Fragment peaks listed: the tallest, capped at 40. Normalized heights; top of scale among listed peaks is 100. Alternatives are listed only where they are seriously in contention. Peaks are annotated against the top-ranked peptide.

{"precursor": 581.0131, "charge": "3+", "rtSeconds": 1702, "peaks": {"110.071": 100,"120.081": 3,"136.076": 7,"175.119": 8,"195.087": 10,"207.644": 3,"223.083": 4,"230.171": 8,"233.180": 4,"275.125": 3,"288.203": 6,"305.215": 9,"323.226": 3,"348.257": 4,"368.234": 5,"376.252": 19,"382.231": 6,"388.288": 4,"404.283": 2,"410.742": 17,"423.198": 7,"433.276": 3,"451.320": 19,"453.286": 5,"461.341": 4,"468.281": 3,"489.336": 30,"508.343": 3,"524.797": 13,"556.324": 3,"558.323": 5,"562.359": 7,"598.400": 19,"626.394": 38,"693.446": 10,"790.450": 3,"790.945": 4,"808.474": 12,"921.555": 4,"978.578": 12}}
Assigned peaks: Imm-H (110.071), internal HG (195.087), internal HH (275.125), cleaved tag (305.215), a1 (348.257), b1 (376.252), b4++ (382.231), b5++ (410.742), internal HGID (423.198), y1 (451.320), a2 (461.341), b2 (489.336), b7++ (524.797), y7++ (558.323), a3 (598.400), b3 (626.394), y3 (693.446), y4 (808.474), y5 (921.555), y6 (978.578)
Assignment: [+304.2071]-ALHHGIDLEK[+304.2071] (near certain, 99%)
Elemental formula: C66[13C]14H131N17[15N]4O21
Calculated mass: 1740.0179 Da
Mass error: -0.3 ppm
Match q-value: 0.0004
Protein's organism: Homo sapiens
Measured neutral mass: 1740.017 Da
Order not shown by the fragments: L8-E9

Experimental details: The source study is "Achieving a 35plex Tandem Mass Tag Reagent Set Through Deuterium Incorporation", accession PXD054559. Material from Homo sapiens was analysed. Conditions of this sample: material: cells. The digest was prepared with trypsin. The technique used to fragment the peptides was HCD.